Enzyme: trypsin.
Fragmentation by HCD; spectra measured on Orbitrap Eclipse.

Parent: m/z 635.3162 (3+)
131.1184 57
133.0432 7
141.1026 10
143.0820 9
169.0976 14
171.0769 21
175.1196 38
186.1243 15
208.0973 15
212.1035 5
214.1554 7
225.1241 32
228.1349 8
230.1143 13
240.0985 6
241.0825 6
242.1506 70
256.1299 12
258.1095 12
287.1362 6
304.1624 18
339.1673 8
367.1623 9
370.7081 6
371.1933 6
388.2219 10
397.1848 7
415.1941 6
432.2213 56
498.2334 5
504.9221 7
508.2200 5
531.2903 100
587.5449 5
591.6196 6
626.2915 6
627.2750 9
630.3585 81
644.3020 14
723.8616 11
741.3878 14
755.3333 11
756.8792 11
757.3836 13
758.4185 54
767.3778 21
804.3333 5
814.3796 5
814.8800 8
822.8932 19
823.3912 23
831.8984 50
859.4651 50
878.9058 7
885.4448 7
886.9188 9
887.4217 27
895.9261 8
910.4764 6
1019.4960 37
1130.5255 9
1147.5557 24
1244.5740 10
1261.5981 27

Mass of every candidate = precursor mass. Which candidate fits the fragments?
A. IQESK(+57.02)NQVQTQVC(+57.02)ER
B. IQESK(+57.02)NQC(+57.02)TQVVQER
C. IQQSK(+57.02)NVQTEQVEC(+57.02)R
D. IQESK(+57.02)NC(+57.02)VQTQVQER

(B)

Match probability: 90%
What each peak is:
m/z 133.04: immonium C(cam)
m/z 175.12: y1
m/z 212.10: TQ-H2O internal
m/z 214.16: a2
m/z 225.12: b2-NH3
m/z 228.13: QV internal
m/z 230.11: TQ internal
m/z 240.10: QE-H2O internal
m/z 242.15: b2
m/z 258.11: QE internal
m/z 287.14: y2-NH3
m/z 304.16: y2
m/z 370.71: y6-H2O++
m/z 371.19: b3
m/z 415.19: y3-NH3
m/z 432.22: y3
m/z 531.29: y4
m/z 630.36: y5
m/z 723.86: y11++
m/z 741.39: y6-NH3
m/z 757.38: b6
m/z 758.42: y6
m/z 767.38: y12++
m/z 822.89: y13-H2O++
m/z 823.39: y13-NH3++
m/z 831.90: y13++
m/z 859.47: y7
m/z 885.44: b7
m/z 886.92: y14-H2O++
m/z 887.42: y14-NH3++
m/z 895.93: y14++
m/z 1019.50: y8
m/z 1130.53: y9-NH3
m/z 1147.56: y9
m/z 1244.57: y10-NH3
m/z 1261.60: y10